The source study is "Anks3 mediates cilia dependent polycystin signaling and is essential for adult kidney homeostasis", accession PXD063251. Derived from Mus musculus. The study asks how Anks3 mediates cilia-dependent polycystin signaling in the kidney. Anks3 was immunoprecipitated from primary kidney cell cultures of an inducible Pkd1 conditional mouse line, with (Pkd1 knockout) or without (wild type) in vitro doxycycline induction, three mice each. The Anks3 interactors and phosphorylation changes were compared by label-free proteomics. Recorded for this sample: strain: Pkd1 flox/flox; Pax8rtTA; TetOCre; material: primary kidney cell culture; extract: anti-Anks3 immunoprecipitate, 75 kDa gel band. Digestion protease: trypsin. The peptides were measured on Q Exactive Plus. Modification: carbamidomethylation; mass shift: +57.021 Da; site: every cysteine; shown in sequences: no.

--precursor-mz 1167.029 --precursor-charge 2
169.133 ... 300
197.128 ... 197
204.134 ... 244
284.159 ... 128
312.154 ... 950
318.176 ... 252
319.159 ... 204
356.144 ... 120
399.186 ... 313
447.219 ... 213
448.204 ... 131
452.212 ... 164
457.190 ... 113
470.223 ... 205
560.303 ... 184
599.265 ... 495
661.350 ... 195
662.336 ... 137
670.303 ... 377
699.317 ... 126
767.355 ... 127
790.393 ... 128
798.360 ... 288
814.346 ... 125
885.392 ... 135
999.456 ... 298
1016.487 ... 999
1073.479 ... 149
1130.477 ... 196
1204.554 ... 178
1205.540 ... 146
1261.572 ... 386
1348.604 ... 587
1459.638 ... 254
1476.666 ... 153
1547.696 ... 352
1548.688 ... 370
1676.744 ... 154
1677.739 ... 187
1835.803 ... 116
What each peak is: y2 +GK (204.134) | y3 +N (318.176) | y4 +E (447.219) | y5 +L (560.303) | y6 +T (661.350) | y7 +E (790.393) | y9 +PE (1016.487) | y11 +GM (1204.554) | y12 +G (1261.572) | y13 +S (1348.604) | y14 +Q (1476.666) | y15 +A (1547.696) | y16 +E (1676.744) | y21(2+) (1073.479) | b3 +SVP (284.159) | y9-NH3 (999.456) | y14-NH3 (1459.638) | b8-H2O (767.355) | internal VP-CO (169.133) | internal VP (197.128) | internal PVD (312.154) | internal PEE (356.144) | internal PVDS (399.186) | internal PEET (457.190) | internal PVDSA (470.223) | internal PVDSAE (599.265) | internal PEETLE (699.317) | y15+i (1548.688) | y16+i (1677.739)
Putative peptide: SVPVDSAEAQSGGMPEETLENGK with an M+1 precursor
Posterior probability: 85%
Mods: none | Molecular formula: C95H154N26O40S | Theoretical neutral mass: 2331.0536 Da | Explained intensity: 81% | Backbone bonds with an ion: 15 of 22